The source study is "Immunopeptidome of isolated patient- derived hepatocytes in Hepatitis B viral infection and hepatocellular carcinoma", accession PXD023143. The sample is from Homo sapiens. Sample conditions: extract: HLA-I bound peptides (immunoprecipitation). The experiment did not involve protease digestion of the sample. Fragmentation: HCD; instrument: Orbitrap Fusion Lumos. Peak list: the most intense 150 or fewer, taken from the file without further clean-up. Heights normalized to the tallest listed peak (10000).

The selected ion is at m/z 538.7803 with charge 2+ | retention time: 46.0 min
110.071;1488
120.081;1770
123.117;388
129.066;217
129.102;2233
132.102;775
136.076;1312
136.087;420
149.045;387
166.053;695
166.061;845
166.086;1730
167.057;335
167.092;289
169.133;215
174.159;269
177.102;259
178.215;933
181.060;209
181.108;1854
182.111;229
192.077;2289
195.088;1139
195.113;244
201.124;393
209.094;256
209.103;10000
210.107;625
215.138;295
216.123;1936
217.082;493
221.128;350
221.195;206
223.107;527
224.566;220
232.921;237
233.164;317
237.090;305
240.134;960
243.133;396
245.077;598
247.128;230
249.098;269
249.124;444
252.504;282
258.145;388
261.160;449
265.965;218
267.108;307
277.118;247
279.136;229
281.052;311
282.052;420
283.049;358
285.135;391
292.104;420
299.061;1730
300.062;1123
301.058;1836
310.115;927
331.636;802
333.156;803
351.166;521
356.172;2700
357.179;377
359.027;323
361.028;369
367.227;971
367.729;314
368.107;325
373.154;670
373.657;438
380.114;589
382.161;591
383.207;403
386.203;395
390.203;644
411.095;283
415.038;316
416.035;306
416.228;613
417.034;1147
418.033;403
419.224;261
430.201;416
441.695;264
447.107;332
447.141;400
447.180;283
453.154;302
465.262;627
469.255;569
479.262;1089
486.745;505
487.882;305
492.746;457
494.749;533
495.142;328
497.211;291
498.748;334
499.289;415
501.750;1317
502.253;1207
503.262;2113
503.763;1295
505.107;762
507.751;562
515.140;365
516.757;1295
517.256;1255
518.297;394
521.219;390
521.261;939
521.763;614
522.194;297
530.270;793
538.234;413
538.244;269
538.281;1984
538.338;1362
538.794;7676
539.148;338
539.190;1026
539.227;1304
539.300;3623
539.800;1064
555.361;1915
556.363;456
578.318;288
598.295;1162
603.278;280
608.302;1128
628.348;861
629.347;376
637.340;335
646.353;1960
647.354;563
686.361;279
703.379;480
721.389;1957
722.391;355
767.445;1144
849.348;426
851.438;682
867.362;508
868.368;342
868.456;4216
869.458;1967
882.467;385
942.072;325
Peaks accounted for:
| m/z | ion |
|---|---|
| 110.071 | immonium H |
| 120.081 | immonium F |
| 166.086 | y1 |
| 167.092 | y1 iso1 |
| 181.108 | a2 |
| 182.111 | a2 iso1 |
| 209.103 | b2 |
| 210.107 | b2 iso1 |
| 215.138 | LE-28 internal |
| 223.107 | y2 |
| 233.164 | FL-28 internal |
| 240.134 | y4^2 |
| 243.133 | LE internal |
| 258.145 | EK internal |
| 261.160 | FL internal |
| 285.135 | HF internal |
| 333.156 | y3-18 |
| 351.166 | y3 |
| 356.172 | b3 |
| 357.179 | b3 iso1 |
| 386.203 | EKQ internal |
| 390.203 | FLE internal |
| 469.255 | b4 |
| 479.262 | y4 |
| 494.749 | y8-17^2 |
| 499.289 | LEKQ internal |
| 503.262 | y8^2 |
| 503.763 | y8^2 iso1 |
| 518.297 | FLEK internal |
| 530.270 | precursor-17^2 |
| 598.295 | b5 |
| 608.302 | y5 |
| 703.379 | y6-18 |
| 721.389 | y6 |
| 722.391 | y6 iso1 |
| 851.438 | y7-17 |
| 868.456 | y7 |
| 869.458 | y7 iso1 |
ID: AHFLEKQGF [0.99]
Theoretical neutral mass: 1075.5451 Da | Matched intensity: 37% | Bond coverage: 8 of 8 | Protein: Coatomer subunit beta' (COPB2, P35606) | Residues: 622-630 | Observed mass: 1075.546 Da | Stretches of unproven order: none